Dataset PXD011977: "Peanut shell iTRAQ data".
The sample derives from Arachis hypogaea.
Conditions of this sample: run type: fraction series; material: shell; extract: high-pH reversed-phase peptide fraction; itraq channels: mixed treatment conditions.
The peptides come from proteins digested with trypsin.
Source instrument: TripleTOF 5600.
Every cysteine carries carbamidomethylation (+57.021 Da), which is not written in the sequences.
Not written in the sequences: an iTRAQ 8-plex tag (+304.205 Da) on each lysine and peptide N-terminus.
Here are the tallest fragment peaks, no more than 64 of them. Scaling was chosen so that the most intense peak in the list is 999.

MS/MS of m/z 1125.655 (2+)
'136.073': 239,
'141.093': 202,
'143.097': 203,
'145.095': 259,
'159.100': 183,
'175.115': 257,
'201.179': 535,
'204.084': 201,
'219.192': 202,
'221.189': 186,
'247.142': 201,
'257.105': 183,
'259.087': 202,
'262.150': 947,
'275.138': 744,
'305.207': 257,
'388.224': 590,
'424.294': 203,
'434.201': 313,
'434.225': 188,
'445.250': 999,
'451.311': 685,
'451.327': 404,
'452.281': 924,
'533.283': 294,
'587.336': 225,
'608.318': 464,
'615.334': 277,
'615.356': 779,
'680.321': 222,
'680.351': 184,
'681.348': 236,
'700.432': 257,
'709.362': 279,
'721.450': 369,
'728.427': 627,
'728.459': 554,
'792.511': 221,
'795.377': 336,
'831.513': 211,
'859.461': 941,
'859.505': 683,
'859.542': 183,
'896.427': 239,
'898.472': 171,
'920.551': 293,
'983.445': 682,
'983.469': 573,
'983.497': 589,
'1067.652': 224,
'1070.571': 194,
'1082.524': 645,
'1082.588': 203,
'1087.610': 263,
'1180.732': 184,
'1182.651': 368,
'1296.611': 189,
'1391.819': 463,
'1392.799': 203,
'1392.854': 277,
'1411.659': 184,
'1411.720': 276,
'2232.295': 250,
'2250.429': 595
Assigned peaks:
mz,ion
451.311,y1
721.450,y5
920.551,y8
1391.819,y12
452.281,b1
615.334,b2
728.427,b3
859.461,b4
1070.571,b6
424.294,a1
700.432,a3
Potential peptides:
* FYIMPNIFGAAGGGVK | 99%
Formula: C92[13C]14H164N24[15N]2O25S
Share of listed intensity explained: 22%
Backbone bonds with an ion: 8 of 15
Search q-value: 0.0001
Protein match: Uncharacterized protein (Ahy_A05g023774, A0A445D4G8)
Observed mass: 2249.295 Da